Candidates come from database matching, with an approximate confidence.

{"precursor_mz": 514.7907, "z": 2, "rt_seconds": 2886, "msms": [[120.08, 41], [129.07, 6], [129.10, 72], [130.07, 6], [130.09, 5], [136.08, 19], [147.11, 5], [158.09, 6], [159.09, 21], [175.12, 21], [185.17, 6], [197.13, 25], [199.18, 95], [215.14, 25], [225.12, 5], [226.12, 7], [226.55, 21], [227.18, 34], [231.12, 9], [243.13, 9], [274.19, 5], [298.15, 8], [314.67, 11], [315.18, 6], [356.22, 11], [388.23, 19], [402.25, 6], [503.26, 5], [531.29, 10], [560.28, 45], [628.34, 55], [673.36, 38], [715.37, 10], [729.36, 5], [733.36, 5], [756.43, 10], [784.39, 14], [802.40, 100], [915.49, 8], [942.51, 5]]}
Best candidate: LIEIGDNVR - 99%
Chemical formula: C44H77N13O15
Error: +0.6 ppm
Share of listed intensity explained: 54%
Cleavages seen: 8 of 8
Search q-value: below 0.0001
Precursor neutral mass: 1027.567 Da
Cleavage: one end was not made by the enzyme
Residues whose order the peaks leave open: none
Matched peaks: 158.09 is y1-NH3 | 175.12 is y1 | 199.18 is a2 | 215.14 is int(IE-CO) | 225.12 is int(IE-H2O) | 227.18 is b2 | 243.13 is int(IE) | 274.19 is y2 | 356.22 is b3 | 388.23 is y3 | 503.26 is y4 | 560.28 is y5 | 673.36 is y6 | 784.39 is y7-H2O | 802.40 is y7 | 915.49 is y8

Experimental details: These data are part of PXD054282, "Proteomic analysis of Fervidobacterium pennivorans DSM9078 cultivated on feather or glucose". In terms of species, the sample is from Fervidobacterium pennivorans DSM 9078. The study asks which enzymes the thermophilic anaerobe Fervidobacterium pennivorans DSM 9078 uses to degrade chicken feather keratin. Cells were grown with feather or glucose as the sole carbon source, and both the cellular proteome and the exoproteome were analysed by label-free shotgun proteomics. The digesting enzyme was trypsin. Measurements were performed with Orbitrap Exploris 480 as the instrument.